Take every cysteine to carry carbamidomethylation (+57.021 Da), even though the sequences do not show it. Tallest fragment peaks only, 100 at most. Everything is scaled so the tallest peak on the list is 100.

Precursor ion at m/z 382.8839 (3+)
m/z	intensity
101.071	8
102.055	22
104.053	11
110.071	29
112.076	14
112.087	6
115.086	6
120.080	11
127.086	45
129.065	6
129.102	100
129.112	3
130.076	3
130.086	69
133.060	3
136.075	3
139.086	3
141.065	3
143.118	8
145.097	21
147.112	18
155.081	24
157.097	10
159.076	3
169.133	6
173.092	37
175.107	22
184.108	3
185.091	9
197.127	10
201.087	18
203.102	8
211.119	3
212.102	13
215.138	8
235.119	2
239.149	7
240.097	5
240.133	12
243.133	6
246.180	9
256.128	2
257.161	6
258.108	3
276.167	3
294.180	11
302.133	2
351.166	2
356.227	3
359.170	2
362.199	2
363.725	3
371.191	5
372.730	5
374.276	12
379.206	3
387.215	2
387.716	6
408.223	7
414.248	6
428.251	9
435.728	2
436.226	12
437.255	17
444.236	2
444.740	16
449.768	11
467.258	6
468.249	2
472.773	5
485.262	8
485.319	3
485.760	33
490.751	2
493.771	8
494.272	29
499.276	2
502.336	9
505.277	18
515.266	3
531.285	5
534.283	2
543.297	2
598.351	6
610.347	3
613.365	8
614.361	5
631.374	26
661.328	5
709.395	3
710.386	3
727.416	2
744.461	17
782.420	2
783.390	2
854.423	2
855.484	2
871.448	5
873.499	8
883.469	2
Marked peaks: [(101.07, "Q immonium"), (102.06, "E immonium"), (129.10, "y1-H2O"), (130.09, "y1-NH3"), (147.11, "y1"), (175.11, "a2"), (185.09, "b2-H2O"), (203.10, "b2"), (246.18, "y2"), (256.13, "b3-H2O"), (302.13, "TAE internal"), (356.23, "QKV internal"), (363.73, "y6-H2O++"), (371.19, "IEQ internal"), (372.73, "y6++"), (374.28, "y3"), (428.25, "y7-H2O++"), (437.26, "y7++"), (472.77, "y8++"), (502.34, "y4"), (613.37, "y5-H2O"), (631.37, "y5"), (744.46, "y6"), (855.48, "y7-H2O"), (873.50, "y7")]
Match: TTAEIEQKVK [0.99]
Modifications: none
Calculated mass: 1145.6292 Da
Error: +0.6 ppm
Matched intensity: 40%
Cleavages seen: 8 of 9
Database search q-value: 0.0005
Protein: Large ribosomal subunit protein uL29 (rpmC, P12873)
Species: Bacillus subtilis
Observed mass: 1145.630 Da
Order not fixed by the main ion series: none

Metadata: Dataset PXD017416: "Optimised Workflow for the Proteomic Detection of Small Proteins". The sample originates from Bacillus subtilis subsp. subtilis str. 168. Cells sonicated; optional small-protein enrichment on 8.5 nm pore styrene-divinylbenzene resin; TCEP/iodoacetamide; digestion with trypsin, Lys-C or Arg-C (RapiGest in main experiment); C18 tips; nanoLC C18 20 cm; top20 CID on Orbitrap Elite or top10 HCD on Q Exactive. Conditions of this sample: strain: 168 trp+; material: cells (intracellular proteins); extract: Lys-C digest; method: Q Exactive, HCD. Proteins were subjected to digestion with trypsin. Fragmentation type: HCD.